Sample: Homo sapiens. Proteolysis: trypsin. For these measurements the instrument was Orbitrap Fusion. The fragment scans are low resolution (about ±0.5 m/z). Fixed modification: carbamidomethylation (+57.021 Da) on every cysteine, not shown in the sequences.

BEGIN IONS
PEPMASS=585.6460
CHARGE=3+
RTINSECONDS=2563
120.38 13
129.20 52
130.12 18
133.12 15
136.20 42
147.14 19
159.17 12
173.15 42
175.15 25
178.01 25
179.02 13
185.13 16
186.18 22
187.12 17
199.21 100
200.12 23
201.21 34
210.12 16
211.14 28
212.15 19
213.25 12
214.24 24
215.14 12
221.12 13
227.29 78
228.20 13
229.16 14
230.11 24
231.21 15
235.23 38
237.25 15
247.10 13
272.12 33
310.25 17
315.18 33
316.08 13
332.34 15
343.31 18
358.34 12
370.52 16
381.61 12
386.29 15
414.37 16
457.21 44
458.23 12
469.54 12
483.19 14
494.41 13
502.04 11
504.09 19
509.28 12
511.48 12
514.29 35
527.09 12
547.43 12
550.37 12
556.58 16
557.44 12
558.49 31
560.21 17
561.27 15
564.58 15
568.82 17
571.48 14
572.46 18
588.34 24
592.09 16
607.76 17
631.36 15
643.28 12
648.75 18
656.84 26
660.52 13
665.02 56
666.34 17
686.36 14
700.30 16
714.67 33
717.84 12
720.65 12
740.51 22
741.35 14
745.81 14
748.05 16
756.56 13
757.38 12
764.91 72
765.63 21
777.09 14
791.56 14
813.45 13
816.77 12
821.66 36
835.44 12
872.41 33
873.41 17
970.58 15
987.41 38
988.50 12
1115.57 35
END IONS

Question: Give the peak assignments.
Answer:
175.15	y1 +R
272.12	y2 +P
343.31	y3 +A
457.21	y4 +N
686.36	y6 +ND
872.41	y7 +W
987.41	y8 +D
494.41	y8 2+
1115.57	y9 +K
558.49	y9 2+
607.76	y10 2+ +V
665.02	y11 2+ +N
714.67	y12 2+ +V
764.91	y13 2+ +T
821.66	y14 2+ +L
227.29	b2 +LL
310.25	b3-H2O
199.21	a2
159.17	immonium W
458.23	y4 iso1
873.41	y7 iso1
988.50	y8 iso1

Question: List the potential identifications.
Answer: LLTVNVKDWNDNAPR [high, 99%]

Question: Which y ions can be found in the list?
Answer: y1, y2, y3, y4, y6, y7, y8, y9, y10, y11, y12, y13 and y14.

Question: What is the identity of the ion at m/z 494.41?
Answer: m/z 494.41 is y8 2+: the last 8 residues (DWNDNAPR), charge 2+.